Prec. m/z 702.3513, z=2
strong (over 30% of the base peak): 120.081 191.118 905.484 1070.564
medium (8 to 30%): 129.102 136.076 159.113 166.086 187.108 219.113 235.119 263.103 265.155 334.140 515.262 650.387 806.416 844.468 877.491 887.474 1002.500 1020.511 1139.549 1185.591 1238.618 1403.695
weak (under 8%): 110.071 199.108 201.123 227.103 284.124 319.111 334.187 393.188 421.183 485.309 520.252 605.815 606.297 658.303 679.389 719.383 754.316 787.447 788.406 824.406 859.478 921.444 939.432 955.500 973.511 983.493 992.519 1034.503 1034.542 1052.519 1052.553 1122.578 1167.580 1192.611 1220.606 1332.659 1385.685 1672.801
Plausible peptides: {"AFDPEGHGKISVF": "secure"}
Modifications: none | Monoisotopic mass: 1402.6881 Da | Error: -0.0 ppm | Bonds covered: 11 of 12 | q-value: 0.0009 | Organism: Homo sapiens | Precursor neutral mass: 1402.688 Da
Labelled peaks:
166.086  y1
265.155  y2
650.387  y6
787.447  y7
844.468  y8
973.511  y9
1070.564  y10
1185.591  y11
1332.659  y12
219.113  b2
334.140  b3
754.316  b7
939.432  b9
1052.519  b10
1139.549  b11
1238.618  b12
955.500  y9-H2O
1052.553  y10-H2O
1167.580  y11-H2O
1034.503  b10-H2O
1220.606  b12-H2O
191.118  a2
1403.695  parent
159.113  int. SV-CO
187.108  int. SV
199.108  int. PE-CO
201.123  int. IS
227.103  int. PE
263.103  int. FD
284.124  int. PEG
421.183  int. PEGH
606.297  int. PEGHGK
110.071  immonium H
120.081  immonium F

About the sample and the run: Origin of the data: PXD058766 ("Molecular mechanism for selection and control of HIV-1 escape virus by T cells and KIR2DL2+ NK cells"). The study covers Homo sapiens and Human immunodeficiency virus 1. Recorded for this sample: strain: CD4.221-C*12:02; material: B lymphoblastoid cells; treatment: HIV-1 NL4-3 PolV472A infection; genotype: virus Pol V472A mutant; time: 3 days post infection; extract: HLA class I peptides (W6/32 immunoprecipitation); fraction: even fraction pool. The workflow contained no protease digestion step. Spectra were acquired on Q Exactive HF.